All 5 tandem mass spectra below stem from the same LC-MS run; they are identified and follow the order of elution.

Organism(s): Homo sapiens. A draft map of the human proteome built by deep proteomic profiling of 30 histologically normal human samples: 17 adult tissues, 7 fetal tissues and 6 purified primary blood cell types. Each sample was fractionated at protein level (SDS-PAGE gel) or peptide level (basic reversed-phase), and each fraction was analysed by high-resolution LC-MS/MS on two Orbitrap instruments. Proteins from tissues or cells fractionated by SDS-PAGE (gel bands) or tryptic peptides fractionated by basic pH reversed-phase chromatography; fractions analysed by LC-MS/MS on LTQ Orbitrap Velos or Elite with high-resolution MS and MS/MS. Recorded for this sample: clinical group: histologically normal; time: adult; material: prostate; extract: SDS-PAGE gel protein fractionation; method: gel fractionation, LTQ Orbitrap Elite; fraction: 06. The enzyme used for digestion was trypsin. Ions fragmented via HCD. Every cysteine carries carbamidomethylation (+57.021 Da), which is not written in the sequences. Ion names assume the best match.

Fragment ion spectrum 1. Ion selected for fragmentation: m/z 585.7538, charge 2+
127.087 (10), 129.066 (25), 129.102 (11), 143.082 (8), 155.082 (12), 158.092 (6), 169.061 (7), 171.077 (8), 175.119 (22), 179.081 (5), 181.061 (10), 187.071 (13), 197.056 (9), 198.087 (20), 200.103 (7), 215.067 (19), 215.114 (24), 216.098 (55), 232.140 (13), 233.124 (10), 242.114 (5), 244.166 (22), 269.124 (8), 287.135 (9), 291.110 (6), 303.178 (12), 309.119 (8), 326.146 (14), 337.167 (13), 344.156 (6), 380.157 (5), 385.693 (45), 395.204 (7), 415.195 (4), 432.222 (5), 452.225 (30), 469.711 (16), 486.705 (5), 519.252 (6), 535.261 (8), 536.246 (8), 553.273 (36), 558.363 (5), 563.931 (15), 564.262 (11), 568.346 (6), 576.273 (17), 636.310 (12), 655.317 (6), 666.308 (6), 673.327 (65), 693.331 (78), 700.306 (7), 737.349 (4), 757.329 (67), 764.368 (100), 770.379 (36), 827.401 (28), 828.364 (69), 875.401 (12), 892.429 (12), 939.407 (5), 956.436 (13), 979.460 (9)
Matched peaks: y1 +R (175.119), y3 +GA (303.178), y4 +E (432.222), y5 +S (519.252), y6 +G (576.273), y7 +P (673.327), y7^2+ (337.167), y8 +P (770.379), y8^2+ (385.693), y9 +G (827.401), y10 +E (956.436), b2 +[+42.0106]-GD (215.067), y1-NH3 (158.092), y4-NH3 (415.195), y7-H2O (655.317), b2-H2O (197.056), a2 (187.071), PGS internal (242.114)
Suggested sequence: [+42.0106]-GDEGPPGSEGAR (prob. 99%)
Modifications: acetylation on the N-terminus; Bond coverage: 9 of 11; Protein: Collagen alpha-1(VI) chain (COL6A1, P12109); Precursor neutral mass: 1169.493 Da; Residues whose order the peaks leave open: G1-D2, G10-A11

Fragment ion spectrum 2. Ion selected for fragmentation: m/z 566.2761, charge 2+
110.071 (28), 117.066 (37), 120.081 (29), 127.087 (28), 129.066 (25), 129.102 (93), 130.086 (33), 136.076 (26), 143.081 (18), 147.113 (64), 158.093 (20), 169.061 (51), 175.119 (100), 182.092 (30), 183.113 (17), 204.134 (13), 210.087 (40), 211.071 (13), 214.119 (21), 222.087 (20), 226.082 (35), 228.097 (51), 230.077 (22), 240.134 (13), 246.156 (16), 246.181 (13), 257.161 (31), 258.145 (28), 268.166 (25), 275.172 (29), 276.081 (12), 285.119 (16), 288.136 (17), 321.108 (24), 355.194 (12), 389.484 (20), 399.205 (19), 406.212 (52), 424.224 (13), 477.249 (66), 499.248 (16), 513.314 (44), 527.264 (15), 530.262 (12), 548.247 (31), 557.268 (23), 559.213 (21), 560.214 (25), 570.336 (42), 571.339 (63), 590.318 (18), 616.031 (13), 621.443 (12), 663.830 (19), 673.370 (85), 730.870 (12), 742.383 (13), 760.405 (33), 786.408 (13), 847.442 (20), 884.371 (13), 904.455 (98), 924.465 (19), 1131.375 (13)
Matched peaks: y1 +K (147.113), y2 +Q (275.172), y3 +M (406.212), y4 +A (477.249), y6 +PV (673.370), y7 +S (760.405), y8 +S (847.442), y8^2+ (424.224), y9 +G (904.455), b2 +[+42.0106]-GQ (228.097), b3 +G (285.119), y1-H2O (129.102), y1-NH3 (130.086), y2-H2O (257.161), y2-NH3 (258.145), b2-H2O (210.087), b2-NH3 (211.071), parent-H2O^2+ (557.268), PVA internal (268.166), PVAM internal (399.205), PVAMQ internal (527.264)
Suggested sequence: [+42.0106]-GQGSSPVAMQK (prob. 99%)
Modifications: acetylation on the N-terminus; Bond coverage: 8 of 10; Protein: Vinculin (VCL, P18206); Precursor neutral mass: 1130.538 Da; Residues whose order the peaks leave open: G1-Q2, P6-V7

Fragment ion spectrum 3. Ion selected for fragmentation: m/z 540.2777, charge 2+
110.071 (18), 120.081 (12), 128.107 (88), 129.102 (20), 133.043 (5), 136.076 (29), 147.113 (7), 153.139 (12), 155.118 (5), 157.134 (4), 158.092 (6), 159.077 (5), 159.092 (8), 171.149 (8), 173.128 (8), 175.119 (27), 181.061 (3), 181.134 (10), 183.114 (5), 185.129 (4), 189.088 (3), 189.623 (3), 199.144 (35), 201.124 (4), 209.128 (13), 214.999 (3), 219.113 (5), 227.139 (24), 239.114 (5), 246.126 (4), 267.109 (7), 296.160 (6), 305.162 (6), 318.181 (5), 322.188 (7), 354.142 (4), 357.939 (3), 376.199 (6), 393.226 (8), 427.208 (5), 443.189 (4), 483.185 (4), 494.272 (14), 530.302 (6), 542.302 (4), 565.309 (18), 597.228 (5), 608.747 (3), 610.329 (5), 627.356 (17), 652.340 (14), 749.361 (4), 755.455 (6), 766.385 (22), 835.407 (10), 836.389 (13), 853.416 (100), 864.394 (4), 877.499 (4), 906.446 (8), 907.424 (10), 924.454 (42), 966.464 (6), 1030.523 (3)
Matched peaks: y1 +R (175.119), y2 +F (322.188), y3 +A (393.226), y4 +T (494.272), y5 +A (565.309), y6 +S (652.340), y7 +N (766.385), y8 +S (853.416), y8^2+ (427.208), y9 +A (924.454), b2 +[+42.0106]-IA (227.139), y1-NH3 (158.092), y2-NH3 (305.162), y3-NH3 (376.199), y7-NH3 (749.361), y8-H2O (835.407), y8-NH3 (836.389), y9-H2O (906.446), y9-NH3 (907.424), b2-H2O (209.128), b3-H2O (296.160), a1 (128.107), a2 (199.144), AS internal (159.077), AF internal (219.113), imm(F) (120.081)
Suggested sequence: [+42.0106]-IASNSATAFR (prob. 99%)
Modifications: acetylation on the N-terminus; Bond coverage: 9 of 9; Protein: Collagen alpha-3(VI) chain (COL6A3, P12111); Precursor neutral mass: 1078.541 Da; Residues whose order the peaks leave open: none

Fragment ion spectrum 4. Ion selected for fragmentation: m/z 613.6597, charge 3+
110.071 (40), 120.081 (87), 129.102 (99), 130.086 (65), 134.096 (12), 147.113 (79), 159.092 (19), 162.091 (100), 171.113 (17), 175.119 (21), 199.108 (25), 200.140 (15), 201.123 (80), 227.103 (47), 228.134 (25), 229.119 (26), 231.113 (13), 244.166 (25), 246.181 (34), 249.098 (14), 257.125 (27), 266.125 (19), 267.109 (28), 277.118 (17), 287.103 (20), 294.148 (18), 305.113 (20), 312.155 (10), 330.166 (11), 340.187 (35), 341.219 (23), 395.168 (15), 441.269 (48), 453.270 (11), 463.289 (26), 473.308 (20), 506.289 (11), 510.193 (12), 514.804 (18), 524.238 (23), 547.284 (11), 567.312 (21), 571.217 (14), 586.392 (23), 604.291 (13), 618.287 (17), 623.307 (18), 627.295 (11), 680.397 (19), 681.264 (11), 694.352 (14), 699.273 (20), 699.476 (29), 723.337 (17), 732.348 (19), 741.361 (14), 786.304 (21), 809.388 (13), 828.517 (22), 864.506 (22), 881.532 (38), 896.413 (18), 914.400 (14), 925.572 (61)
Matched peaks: y1 +K (147.113), y2 +V (246.181), y4 +NL (473.308), y5 +L (586.392), y6 +I (699.476), y7 +E (828.517), y8 +P (925.572), y8^2+ (463.289), b2 +[+42.0106]-FD (305.113), b4 +EH (571.217), b5 +Q (699.273), b6 +S (786.304), b7 +K (914.400), b10^2+ +PEI (627.295), y1-H2O (129.102), y1-NH3 (130.086), b2-H2O (287.103), b5-H2O (681.264), b10-H2O^2+ (618.287), b12-NH3^2+ (732.348), a1 (162.091), a2 (277.118), PE-CO internal (199.108), LN-CO internal (200.140), PE internal (227.103), LN internal (228.134), EH-H2O internal (249.098), HQ internal (266.125), EH internal (267.109), PEI internal (340.187), ILN internal (341.219), EHQ internal (395.168), PEIL internal (453.270), DEHQ internal (510.193), PEILN internal (567.312), PEILNL internal (680.397), imm(H) (110.071), imm(F) (120.081)
Suggested sequence: [+42.0106]-FDEHQSKPEILNLVK (prob. 99%)
Modifications: acetylation on the N-terminus; Bond coverage: 11 of 14; Protein: Collagen alpha-3(VI) chain (COL6A3, P12111); Precursor neutral mass: 1837.957 Da; Residues whose order the peaks leave open: F1-D2, E3-H4, N12-L13

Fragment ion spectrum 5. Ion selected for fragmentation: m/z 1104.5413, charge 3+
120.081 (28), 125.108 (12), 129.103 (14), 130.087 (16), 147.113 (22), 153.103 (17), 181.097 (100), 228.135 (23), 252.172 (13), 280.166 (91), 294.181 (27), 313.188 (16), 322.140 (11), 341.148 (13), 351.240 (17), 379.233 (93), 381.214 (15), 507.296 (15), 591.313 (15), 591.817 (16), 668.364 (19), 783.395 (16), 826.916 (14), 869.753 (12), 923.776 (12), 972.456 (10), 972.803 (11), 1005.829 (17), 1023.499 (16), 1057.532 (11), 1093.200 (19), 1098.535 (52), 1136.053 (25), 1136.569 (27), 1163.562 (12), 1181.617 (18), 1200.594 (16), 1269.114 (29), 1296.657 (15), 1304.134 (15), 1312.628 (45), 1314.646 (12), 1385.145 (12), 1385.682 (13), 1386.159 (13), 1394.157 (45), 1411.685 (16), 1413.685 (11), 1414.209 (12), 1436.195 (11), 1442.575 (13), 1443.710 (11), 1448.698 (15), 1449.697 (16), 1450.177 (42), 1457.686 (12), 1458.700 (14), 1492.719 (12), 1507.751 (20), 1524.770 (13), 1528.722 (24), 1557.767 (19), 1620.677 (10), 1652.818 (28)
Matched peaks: y1 +K (147.113), y2 +F (294.181), y3 +S (381.214), y6 +SLS (668.364), y7 +D (783.395), y10 +ERI (1181.617), y10^2+ (591.313), y11 +D (1296.657), y12 +D (1411.685), y13 +L (1524.770), y14 +Q (1652.818), y14^2+ (826.916), y20^2+ (1136.053), y21^2+ +E (1200.594), y22^2+ +H (1269.114), y23^2+ +S (1312.628), y24^2+ +Y (1394.157), y26^2+ +VQ (1507.751), b10 (1098.535), y1-H2O (129.103), y1-NH3 (130.087), y23-NH3^2+ (1304.134), y24-H2O^2+ (1385.145), y25-NH3^2+ (1449.697), b2-H2O (181.097), b3-H2O (280.166), b4-H2O (379.233), b5-H2O (507.296), b9-H2O (1023.499), b13-H2O (1457.686), b14-H2O (1528.722), b25-H2O^2+ (1413.685), VQ internal (228.135), AIQ internal (313.188), SSF internal (322.140), imm(F) (120.081), y10^2+ 13C (591.817), b13-H2O 13C (1458.700)
Suggested sequence: [+42.0106]-VGVVQYSHEGTFEAIQLDDERIDSLSSFK (prob. 99%)
Modifications: acetylation on the N-terminus; Bond coverage: 17 of 28; Protein: Collagen alpha-2(VI) chain (COL6A2, P12110); Precursor neutral mass: 3310.602 Da; Residues whose order the peaks leave open: V1-V3, V4-Q5, T11-I15, E20-I22, S24-S26